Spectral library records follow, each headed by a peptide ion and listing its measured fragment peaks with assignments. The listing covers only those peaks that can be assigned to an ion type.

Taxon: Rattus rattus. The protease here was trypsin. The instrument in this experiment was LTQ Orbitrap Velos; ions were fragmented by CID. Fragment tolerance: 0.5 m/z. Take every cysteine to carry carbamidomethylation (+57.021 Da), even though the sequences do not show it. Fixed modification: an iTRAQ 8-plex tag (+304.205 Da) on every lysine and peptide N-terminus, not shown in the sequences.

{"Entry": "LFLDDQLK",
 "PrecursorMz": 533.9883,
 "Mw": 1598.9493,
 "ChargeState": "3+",
 "peak_mz": [282.89, 418.40, 419.39, 451.41, 452.41, 564.42, 575.47, 592.09, 678.53, 679.54, 793.56, 794.57, 908.62, 909.53, 1035.65, 1036.63, 1037.63],
 "intensity": [4, 18, 2, 100, 11, 28, 52, 4, 12, 3, 8, 2, 2, 1, 1, 23, 9],
 "ion": ["y_2++", "b_1", "b_1 isotope", "y_1", "y_1 isotope", "y_2", "b_7++", "y_7++", "b_3", "b_3 isotope", "b_4", "b_4 isotope", "b_5", "b_5 isotope", "y_6", "b_6", "b_6 isotope"]}
Probability correct: 99%